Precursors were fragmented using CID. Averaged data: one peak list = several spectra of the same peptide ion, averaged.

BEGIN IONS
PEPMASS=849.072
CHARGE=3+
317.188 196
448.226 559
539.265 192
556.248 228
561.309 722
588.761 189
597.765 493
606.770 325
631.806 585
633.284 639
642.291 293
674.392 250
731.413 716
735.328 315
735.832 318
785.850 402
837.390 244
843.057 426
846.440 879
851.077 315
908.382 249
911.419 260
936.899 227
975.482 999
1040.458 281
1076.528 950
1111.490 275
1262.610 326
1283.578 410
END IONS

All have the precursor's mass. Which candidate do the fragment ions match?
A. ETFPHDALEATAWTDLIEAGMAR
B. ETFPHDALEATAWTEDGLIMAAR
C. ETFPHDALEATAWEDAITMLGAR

Select B (ETFPHDALEATAWTEDGLIMAAR).

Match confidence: 99%
Fragment assignments: 317.188 (y3), 448.226 (y4), 556.248 (b10++), 561.309 (y5), 597.765 (b11-H2O++), 606.770 (b11++), 631.806 (y11++), 633.284 (b12-H2O++), 642.291 (b12++), 674.392 (y6), 731.413 (y7), 735.328 (b13++), 735.832 (b13++ isotope), 785.850 (b14++), 843.057 (precursor-H2O+++), 846.440 (y8), 911.419 (b8), 975.482 (y9), 1040.458 (b9), 1076.528 (y10), 1111.490 (b10), 1262.610 (y11), 1283.578 (b12)